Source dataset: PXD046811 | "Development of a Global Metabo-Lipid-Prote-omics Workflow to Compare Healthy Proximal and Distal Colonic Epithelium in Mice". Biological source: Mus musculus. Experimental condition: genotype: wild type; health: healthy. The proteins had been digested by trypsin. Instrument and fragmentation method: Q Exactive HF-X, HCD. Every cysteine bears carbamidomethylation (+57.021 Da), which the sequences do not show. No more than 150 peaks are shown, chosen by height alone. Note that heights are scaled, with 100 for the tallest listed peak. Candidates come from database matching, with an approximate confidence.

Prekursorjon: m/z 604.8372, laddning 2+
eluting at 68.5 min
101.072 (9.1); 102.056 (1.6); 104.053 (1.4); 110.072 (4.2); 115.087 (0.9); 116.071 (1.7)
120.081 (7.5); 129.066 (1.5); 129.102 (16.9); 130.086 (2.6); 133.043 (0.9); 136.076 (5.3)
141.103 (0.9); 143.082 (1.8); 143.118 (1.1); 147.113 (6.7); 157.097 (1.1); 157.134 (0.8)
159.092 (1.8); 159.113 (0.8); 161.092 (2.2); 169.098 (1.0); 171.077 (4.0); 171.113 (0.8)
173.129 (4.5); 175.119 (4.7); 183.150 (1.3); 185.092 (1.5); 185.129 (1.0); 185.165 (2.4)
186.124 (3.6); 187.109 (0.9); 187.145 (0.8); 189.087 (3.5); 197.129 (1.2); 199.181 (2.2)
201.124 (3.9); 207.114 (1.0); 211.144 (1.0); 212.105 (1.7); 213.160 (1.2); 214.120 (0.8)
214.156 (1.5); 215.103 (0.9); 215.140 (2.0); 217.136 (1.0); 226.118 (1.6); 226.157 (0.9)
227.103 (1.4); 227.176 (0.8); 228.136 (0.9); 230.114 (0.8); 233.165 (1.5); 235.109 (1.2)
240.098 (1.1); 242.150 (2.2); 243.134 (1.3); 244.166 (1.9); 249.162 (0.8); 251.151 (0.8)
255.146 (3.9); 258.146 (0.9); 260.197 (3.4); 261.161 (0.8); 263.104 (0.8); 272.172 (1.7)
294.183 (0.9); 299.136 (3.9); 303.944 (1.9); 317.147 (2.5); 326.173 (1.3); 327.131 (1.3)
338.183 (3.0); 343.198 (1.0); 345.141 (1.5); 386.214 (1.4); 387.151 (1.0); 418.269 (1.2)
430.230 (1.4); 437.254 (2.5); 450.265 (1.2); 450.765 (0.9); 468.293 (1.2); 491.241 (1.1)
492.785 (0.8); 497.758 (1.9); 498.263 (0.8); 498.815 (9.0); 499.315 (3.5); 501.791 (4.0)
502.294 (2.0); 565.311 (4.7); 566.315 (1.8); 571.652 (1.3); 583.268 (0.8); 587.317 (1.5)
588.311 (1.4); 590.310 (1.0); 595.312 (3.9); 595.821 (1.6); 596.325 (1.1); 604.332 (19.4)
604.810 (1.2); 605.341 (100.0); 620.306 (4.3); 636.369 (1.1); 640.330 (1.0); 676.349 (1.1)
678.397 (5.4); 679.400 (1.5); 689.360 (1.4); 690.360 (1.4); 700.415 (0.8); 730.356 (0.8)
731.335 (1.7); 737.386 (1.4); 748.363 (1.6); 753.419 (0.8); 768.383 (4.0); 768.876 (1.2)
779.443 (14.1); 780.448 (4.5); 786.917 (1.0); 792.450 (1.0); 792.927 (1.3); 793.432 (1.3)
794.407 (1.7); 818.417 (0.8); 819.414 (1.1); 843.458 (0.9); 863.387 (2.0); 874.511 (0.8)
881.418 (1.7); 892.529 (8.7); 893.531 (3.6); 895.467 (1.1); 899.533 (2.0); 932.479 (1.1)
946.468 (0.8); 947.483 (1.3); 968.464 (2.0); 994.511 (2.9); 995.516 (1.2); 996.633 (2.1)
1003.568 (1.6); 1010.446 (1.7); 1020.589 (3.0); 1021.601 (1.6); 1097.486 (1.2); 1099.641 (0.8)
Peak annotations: y1 +R 175.12, y2 +Y 338.18, y3 +V 437.25, y4 +Q 565.31, y5 +L 678.40, y6 +T 779.44, y7 +L 892.53, y8 +Q 1020.59, b2 +ST 189.09, b3 +Q 317.15, b4 +L 430.23, y7-H2O 874.51, y8-NH3 1003.57, y8-H2O(2+) 501.79, b2-H2O 171.08, b3-H2O 299.14, a2 161.09, TQL internal 343.20, imm Q 101.07, imm Y 136.08, y8-H2O(2+) isotope 502.29, y4 isotope 566.32, y5 isotope 679.40, y6 isotope 780.45, y7 isotope 893.53, y8 isotope 1021.60
First choice: STQLTLQVYR - firm, 99%
Mods: none
Calculated mass: 1207.6561 Da
Mass error: +3.1 ppm
Intensity explained: 23%
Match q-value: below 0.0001
Precursor neutral mass: 1207.660 Da
Residues whose order the peaks leave open: S1-T2
Probably co-isolated: LSFDQPNDFK, charge 2, m/z 605.79; its peaks: y1 147.11, b2 201.12, y2 294.18, y5 620.31, y6 748.36, y7 863.39, y9 1097.49